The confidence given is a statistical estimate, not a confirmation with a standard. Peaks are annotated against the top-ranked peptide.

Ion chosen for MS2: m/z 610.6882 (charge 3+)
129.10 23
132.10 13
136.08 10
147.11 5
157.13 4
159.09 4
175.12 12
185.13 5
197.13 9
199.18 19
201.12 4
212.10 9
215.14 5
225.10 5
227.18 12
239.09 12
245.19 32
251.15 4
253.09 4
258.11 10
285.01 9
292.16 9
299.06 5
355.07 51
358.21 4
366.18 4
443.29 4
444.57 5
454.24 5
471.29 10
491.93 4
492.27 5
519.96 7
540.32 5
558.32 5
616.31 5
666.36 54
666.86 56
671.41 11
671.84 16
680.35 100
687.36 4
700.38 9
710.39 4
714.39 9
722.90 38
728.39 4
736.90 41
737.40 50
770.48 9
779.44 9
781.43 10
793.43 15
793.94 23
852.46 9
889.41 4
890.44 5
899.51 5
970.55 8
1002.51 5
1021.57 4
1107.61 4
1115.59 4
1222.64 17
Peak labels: b13 2+ at 680.35, b14 2+ 13C at 737.40, b14 2+ at 736.90, y2 at 245.19, b12 at 1222.64, b13-NH3 2+ at 671.84, b15 2+ at 793.43, y1 at 132.10, y2-H2O at 227.18, b7 at 671.41, b5 at 471.29, b8 at 770.48, b10 at 970.55, b6-H2O at 540.32, b6 at 558.32, b9 at 899.51, b4 at 358.21, int DHL at 366.18, a5 at 443.29, b14-NH3 2+ at 728.39, b11 at 1107.61
Peptide matches:
1. KGTAISLVEAHDHLLLL (near certain, 99%)
Modified residues: none; Molecular formula: C83H140N22O24; Monoisotopic mass: 1829.0411 Da; Bonds covered: 13 of 16; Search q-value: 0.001; Specificity: one end was not made by the enzyme; Order not fixed by the main ion series: K1-A4

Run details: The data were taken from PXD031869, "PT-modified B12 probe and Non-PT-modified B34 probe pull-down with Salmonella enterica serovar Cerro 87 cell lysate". Source species: Salmonella enterica subsp. enterica serovar Cerro. Pull-down of proteins from Salmonella enterica serovar Cerro 87 lysate using biotinylated DNA probes with or without phosphorothioate (PT) modification. The design compares proteins bound to the PT-modified probe (B12) with those bound to the non-PT probe (B34), which has the same sequence. Experimental condition: strain: Cerro 87; material: cell lysate pull-down; medium: LB; treatment: PT-modified DNA probe B12 pull-down. The enzyme used for digestion was trypsin. These spectra were measured on Q Exactive.